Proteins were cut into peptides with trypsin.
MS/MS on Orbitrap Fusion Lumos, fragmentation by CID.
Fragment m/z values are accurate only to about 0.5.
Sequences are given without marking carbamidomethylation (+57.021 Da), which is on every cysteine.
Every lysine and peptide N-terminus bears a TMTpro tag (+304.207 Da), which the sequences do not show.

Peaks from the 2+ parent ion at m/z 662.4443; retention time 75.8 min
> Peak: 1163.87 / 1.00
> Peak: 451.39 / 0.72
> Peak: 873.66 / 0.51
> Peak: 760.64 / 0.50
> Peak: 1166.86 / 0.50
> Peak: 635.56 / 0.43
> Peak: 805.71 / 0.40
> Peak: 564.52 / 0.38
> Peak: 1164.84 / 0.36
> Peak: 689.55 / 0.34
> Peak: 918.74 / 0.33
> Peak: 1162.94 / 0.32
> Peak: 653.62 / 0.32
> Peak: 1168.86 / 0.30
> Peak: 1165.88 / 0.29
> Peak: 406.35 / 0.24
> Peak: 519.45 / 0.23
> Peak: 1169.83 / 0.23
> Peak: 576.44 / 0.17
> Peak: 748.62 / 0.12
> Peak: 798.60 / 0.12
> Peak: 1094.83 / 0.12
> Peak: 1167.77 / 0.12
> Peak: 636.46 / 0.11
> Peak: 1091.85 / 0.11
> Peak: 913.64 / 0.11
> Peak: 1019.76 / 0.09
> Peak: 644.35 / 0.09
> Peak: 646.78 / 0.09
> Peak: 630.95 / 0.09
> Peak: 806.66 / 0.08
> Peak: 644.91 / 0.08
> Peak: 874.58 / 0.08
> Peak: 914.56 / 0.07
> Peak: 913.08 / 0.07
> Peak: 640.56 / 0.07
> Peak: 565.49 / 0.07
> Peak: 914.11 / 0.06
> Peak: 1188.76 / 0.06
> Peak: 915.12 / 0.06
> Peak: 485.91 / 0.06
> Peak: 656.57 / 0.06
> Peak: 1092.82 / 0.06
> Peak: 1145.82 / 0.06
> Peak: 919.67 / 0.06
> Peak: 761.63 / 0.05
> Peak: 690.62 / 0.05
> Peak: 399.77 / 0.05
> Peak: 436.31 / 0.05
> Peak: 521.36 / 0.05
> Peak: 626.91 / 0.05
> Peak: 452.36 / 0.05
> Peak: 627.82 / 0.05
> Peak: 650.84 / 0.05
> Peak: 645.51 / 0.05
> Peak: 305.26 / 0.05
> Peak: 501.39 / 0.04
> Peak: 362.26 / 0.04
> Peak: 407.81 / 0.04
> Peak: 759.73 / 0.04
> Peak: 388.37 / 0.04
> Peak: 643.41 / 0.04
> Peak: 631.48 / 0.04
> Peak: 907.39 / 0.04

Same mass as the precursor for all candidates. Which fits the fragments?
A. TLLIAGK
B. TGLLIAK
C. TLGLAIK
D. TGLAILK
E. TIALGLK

The answer is C, TLGLAIK. Series b and y, matched ions: 6 for A, 8 for B, 12 for C, 8 for D and 8 for E.

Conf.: 98%
Labelled peaks: 406.35 (b1) | 451.39 (y1) | 452.36 (y1 isotope) | 501.39 (b2-H2O) | 519.45 (b2) | 564.52 (y2) | 565.49 (y2 isotope) | 576.44 (b3) | 635.56 (y3) | 636.46 (y3 isotope) | 653.62 (precursor-H2O++) | 689.55 (b4) | 690.62 (b4 isotope) | 748.62 (y4) | 760.64 (b5) | 761.63 (b5 isotope) | 805.71 (y5) | 806.66 (y5 isotope) | 873.66 (b6) | 874.58 (b6 isotope) | 918.74 (y6) | 919.67 (y6 isotope)